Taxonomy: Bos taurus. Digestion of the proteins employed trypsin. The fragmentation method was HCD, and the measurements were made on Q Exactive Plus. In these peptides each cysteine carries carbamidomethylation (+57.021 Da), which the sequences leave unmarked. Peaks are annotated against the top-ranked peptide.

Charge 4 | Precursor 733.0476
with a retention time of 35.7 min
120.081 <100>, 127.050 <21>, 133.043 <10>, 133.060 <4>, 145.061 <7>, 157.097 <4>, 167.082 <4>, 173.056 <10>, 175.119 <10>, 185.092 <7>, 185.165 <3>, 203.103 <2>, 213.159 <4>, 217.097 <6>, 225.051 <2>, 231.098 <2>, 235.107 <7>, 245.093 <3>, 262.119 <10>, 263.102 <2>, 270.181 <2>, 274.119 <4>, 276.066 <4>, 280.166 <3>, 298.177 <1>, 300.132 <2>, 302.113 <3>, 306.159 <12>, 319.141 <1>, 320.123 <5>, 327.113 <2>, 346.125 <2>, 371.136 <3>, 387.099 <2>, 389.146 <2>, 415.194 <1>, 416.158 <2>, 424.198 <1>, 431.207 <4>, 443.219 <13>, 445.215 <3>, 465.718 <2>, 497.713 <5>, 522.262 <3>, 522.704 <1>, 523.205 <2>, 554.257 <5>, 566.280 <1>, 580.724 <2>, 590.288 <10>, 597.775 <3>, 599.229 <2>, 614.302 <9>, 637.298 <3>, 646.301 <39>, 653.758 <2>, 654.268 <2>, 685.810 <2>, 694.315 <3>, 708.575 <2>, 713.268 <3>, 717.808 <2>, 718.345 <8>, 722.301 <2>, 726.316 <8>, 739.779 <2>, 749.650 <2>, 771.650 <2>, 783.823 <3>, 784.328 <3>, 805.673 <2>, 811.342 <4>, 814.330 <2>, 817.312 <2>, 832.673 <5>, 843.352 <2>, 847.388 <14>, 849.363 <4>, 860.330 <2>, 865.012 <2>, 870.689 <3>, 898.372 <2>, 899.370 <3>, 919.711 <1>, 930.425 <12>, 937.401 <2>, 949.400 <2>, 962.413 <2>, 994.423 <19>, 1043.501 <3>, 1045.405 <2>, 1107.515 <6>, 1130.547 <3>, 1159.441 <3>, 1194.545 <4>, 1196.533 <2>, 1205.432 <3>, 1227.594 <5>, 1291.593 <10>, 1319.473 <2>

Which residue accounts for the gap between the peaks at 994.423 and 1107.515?
Spacing 113.092 -> leucine or isoleucine (L/I), residue mass 113.084.

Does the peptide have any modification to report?
Yes (oxidation on M7 and oxidation on M18).

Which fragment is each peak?
| m/z | ion |
|---|---|
| 175.119 | y1+ |
| 306.159 | y2+ |
| 443.219 | y3+ |
| 590.288 | y4+ |
| 718.345 | y5+ |
| 847.388 | y6+ |
| 424.198 | y6++ |
| 994.423 | y7+ |
| 497.713 | y7++ |
| 1107.515 | y8+ |
| 554.257 | y8++ |
| 1194.545 | y9+ |
| 597.775 | y9++ |
| 1291.593 | y10+ |
| 646.301 | y10++ |
| 431.207 | y10+++ |
| 726.316 | y11++ |
| 783.823 | y12++ |
| 949.400 | y15++ |
| 832.673 | y20+++ |
| 870.689 | y21+++ |
| 919.711 | y22+++ |
| 173.056 | b2+ |
| 320.123 | b3+ |
| 739.779 | b13++ |
| 415.194 | y6-H2O++ |
| 930.425 | y7-CH4SO+ |
| 465.718 | y7-CH4SO++ |
| 522.262 | y8-CH4SO++ |
| 1130.547 | y9-CH4SO+ |
| 1227.594 | y10-CH4SO+ |
| 614.302 | y10-CH4SO++ |
| 637.298 | y10-H2O++ |
| 694.315 | y11-CH4SO++ |
| 717.808 | y11-NH3++ |
| 302.113 | b3-H2O+ |
| 416.158 | b4-H2O+ |
| 145.061 | a2+ |
| 157.097 | internal PS-CO |
| 167.082 | internal PS-H2O |
| 185.092 | internal PS |
| 203.103 | internal TT |
| 231.098 | internal ET |
| 235.107 | internal DF-CO |
| 262.119 | internal FN |
| 263.102 | internal DF |
| 276.066 | internal DC |
| 280.166 | internal PSI-H2O |
| 298.177 | internal PSI |
| 300.132 | internal NGQ |
| 319.141 | internal FNG |
| 346.125 | internal TED |
| 445.215 | internal PSIM[+15.9949] |
| 120.081 | imm. F |
| 133.043 | imm. C(cam) |
| 784.328 | y12++ iso1 |

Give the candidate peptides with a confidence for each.
  GDFNGQM[+15.9949]HETTEDCPSIM[+15.9949]EQFHMR | firm

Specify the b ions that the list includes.
b2, b3 and b13.